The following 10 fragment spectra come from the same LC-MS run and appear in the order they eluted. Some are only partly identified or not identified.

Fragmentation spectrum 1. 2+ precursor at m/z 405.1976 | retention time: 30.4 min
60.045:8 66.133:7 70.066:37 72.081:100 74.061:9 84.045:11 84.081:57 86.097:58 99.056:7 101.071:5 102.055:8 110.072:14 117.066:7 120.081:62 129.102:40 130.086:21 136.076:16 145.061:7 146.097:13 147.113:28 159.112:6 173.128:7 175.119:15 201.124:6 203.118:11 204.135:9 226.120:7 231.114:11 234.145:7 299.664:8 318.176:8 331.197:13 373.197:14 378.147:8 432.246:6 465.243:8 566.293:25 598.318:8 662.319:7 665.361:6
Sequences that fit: {"(+26.02)-FGM(+15.99)TPSK": 0.75}
Fragment matches: 147.113 is y(1) +K; 234.145 is y(2) +S; 331.197 is y(3) +P; 432.246 is y(4) +T; 231.114 is b(2) +(+26.02)-FG; 378.147 is b(3) +M(+15.99); 129.102 is y(1)-H2O; 130.086 is y(1)-NH3; 146.097 is a(1); 203.118 is a(2); 373.197 is precursor-CH4SO^2+; 60.045 is imm S; 70.066 is imm P; 74.061 is imm T; 84.081 is imm K-NH3; 120.081 is imm F

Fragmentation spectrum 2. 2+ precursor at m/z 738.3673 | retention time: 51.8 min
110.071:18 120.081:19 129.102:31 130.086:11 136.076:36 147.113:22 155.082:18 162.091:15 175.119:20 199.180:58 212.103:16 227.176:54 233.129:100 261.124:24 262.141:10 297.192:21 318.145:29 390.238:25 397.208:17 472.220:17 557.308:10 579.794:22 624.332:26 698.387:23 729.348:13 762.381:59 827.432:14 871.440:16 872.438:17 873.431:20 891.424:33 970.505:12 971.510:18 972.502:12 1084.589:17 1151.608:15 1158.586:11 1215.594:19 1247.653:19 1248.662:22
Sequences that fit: {"(+26.02)-AYGPGIEPTGNM(+15.99)VK": 0.40}
Fragment matches: 147.113 is y(1) +K; 762.381 is y(7); 891.424 is y(8) +E; 1158.586 is y(11) +PGI; 579.794 is y(11)^2+; 1215.594 is y(12) +G; 261.124 is b(2) +(+26.02)-AY; 318.145 is b(3) +G; 472.220 is b(5) +PG; 129.102 is y(1)-H2O; 130.086 is y(1)-NH3; 698.387 is y(7)-CH4SO; 1151.608 is y(12)-CH4SO; 233.129 is a(2); 155.082 is internal-GP; 212.103 is internal-GPG; 397.208 is internal-PGIE; 136.076 is imm Y

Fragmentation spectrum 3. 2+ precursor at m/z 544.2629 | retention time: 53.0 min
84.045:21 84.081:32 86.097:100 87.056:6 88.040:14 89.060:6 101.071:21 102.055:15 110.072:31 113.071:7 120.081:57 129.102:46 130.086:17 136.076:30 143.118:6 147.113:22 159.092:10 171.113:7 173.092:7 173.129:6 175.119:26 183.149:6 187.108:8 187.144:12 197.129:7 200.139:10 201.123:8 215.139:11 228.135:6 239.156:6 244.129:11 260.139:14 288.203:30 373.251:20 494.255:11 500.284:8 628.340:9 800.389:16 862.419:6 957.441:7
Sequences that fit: {"(+26.02)-NFGDQPDIR": 0.85}
Fragment matches: 175.119 is y(1) +R; 288.203 is y(2) +I; 500.284 is y(4) +PD; 628.340 is y(5) +Q; 800.389 is y(7) +GD; 113.071 is a(1); 260.139 is a(2); 84.045 is imm Q-NH3; 86.097 is imm L/I; 87.056 is imm N; 88.040 is imm D; 101.071 is imm Q; 120.081 is imm F

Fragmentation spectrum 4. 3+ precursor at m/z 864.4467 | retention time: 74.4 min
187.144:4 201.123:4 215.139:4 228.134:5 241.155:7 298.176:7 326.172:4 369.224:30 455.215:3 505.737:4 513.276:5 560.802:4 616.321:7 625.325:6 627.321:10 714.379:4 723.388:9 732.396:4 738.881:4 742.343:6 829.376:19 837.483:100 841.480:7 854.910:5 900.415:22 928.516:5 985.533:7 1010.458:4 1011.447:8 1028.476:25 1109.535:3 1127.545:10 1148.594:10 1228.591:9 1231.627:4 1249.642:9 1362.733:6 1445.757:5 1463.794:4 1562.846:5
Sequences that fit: {"LLDRETISGYTLTVQASDNGSPPR as its M+1 isotope": 0.99}
Fragment matches: 369.224 is y(3) +PPR; 513.276 is y(5) +GS; 627.321 is y(6) +N; 742.343 is y(7) +D; 829.376 is y(8) +S; 900.415 is y(9) +A; 1028.476 is y(10) +Q; 1127.545 is y(11) +V; 1228.591 is y(12) +T; 841.480 is b(7); 928.516 is b(8) +S; 985.533 is b(9) +G; 1148.594 is b(10) +Y; 1249.642 is b(11) +T; 625.325 is b(11)^2+; 1362.733 is b(12) +L; 732.396 is b(13)^2+ +T; 1562.846 is b(14) +V; 1010.458 is y(10)-H2O; 1011.447 is y(10)-NH3; 505.737 is y(10)-H2O^2+; 1109.535 is y(11)-H2O; 1231.627 is b(11)-H2O; 616.321 is b(11)-H2O^2+; 1445.757 is b(13)-H2O; 723.388 is b(13)-H2O^2+; 187.144 is internal-TI-CO; 201.123 is internal-IS; 215.139 is internal-TI; 228.134 is internal-VQ

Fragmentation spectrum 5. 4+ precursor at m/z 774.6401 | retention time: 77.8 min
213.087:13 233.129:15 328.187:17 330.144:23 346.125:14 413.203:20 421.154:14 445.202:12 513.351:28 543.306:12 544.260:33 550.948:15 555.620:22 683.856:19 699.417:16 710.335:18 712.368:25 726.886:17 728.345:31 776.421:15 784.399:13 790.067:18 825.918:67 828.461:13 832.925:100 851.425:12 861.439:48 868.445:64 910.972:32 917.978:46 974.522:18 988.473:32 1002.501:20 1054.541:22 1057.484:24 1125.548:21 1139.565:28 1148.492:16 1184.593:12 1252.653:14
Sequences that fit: no peptide assigned

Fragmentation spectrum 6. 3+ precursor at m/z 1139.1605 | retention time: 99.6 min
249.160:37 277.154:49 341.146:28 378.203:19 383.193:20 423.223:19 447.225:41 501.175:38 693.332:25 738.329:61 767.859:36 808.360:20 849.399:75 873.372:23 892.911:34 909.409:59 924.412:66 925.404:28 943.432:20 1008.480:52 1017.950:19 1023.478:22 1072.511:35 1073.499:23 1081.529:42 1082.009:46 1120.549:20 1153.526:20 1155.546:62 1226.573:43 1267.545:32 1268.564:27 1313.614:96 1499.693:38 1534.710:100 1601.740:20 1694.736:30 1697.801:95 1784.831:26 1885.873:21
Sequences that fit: {"VETNQDWSLM(+15.99)C(+57.02)PNEC(+57.02)PGLDEVWGEEFEK as its M+1 isotope": 0.90}
Fragment matches: 423.223 is y(3) +FEK; 738.329 is y(6) +GEE; 924.412 is y(7) +W; 1023.478 is y(8) +V; 1267.545 is y(10) +DE; 1534.710 is y(13) +PGL; 767.859 is y(13)^2+; 1694.736 is y(14) +C(+57.02); 1017.950 is y(17)^2+ +PNE; 873.372 is b(7); 1073.499 is b(9) +SL; 341.146 is internal-PNE; 383.193 is internal-PGLD; 501.175 is internal-C(+57.02)PNE

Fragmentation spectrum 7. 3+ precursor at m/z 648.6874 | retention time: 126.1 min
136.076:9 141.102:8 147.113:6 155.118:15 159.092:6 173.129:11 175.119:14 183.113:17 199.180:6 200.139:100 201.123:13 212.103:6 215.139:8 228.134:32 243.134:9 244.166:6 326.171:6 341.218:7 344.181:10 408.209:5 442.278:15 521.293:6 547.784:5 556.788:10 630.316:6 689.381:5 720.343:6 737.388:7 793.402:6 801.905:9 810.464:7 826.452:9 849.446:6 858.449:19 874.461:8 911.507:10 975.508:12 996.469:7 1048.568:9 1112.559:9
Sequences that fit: {"NILETLFHTWM(+15.99)VPAVR as its M+1 isotope": 0.98}
Fragment matches: 175.119 is y(1) +R; 442.278 is y(4) +PAV; 874.461 is y(7) +WM(+15.99)V; 975.508 is y(8) +T; 1112.559 is y(9) +H; 556.788 is y(9)^2+; 630.316 is y(10)^2+ +F; 737.388 is y(12)^2+ +TL; 801.905 is y(13)^2+ +E; 858.449 is y(14)^2+ +L; 228.134 is b(2) +NI; 341.218 is b(3) +L; 810.464 is y(7)-CH4SO; 911.507 is y(8)-CH4SO; 1048.568 is y(9)-CH4SO; 547.784 is y(9)-H2O^2+; 793.402 is y(13)-NH3^2+; 826.452 is y(14)-CH4SO^2+; 849.446 is y(14)-H2O^2+; 200.139 is a(2); 215.139 is internal-TL; 243.134 is internal-LE; 326.171 is internal-LET-H2O; 344.181 is internal-LET; 159.092 is imm W

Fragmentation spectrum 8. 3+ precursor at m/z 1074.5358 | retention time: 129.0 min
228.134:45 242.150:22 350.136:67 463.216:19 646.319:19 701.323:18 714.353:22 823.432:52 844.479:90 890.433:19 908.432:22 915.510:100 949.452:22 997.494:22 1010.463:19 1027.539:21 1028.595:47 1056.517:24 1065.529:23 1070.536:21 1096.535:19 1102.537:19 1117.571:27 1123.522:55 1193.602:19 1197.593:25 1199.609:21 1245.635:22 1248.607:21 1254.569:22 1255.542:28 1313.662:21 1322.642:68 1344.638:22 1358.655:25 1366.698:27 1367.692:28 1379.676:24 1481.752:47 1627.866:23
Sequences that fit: {"YADREDM(+15.99)IIMFVDSYDVILAGSPTELLK as its M+1 isotope": 0.90}
Fragment matches: 844.479 is y(8); 915.510 is y(9) +A; 1028.595 is y(10) +L; 350.136 is b(3) +YAD; 1123.522 is b(9); 1254.569 is b(10) +M; 701.323 is b(11)^2+ +F; 242.150 is internal-LAG

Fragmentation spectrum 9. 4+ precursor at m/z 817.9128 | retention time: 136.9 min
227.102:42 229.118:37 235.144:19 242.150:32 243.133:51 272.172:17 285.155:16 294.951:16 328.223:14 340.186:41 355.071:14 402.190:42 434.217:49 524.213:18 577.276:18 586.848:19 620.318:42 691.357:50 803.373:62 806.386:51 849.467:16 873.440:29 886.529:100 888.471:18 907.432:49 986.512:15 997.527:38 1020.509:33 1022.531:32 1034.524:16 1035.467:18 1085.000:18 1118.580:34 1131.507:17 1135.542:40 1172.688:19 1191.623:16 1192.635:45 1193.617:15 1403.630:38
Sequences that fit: {"LGISLEEMLLVTEDALHPEPYNPEEIC(+57.02)R as its M+1 isotope": 0.90}
Fragment matches: 577.276 is y(4); 803.373 is y(6) +PE; 402.190 is y(6)^2+; 1403.630 is y(11); 1035.467 is y(17)^2+; 1085.000 is y(18)^2+ +V; 873.440 is b(8)

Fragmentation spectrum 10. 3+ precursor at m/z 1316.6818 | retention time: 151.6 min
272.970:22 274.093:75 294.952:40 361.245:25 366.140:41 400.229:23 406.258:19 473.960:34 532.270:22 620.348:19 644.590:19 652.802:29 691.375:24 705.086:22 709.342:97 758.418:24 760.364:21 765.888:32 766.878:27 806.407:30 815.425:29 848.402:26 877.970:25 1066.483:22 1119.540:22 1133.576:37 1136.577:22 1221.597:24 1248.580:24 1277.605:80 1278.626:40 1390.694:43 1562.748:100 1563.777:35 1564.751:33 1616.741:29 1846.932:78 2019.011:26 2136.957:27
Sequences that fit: {"FQPNM(+15.99)TLEAAQGLLVEAVTAGILGDLGSGGNVDAC(+57.02)VITK as its M+2 isotope": 0.60}
Fragment matches: 361.245 is y(3) +ITK; 620.348 is y(5) +C(+57.02)V; 691.375 is y(6) +A; 806.407 is y(7) +D; 1133.576 is y(11); 1277.605 is y(13) +GS; 1390.694 is y(14) +L; 1562.748 is y(16) +GD; 848.402 is b(7)

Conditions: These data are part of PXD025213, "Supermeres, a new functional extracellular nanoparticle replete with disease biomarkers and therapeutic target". Organism(s): Homo sapiens. Proteins were cut into peptides with trypsin. The instrument was Q Exactive Plus, and the fragmentation method was HCD.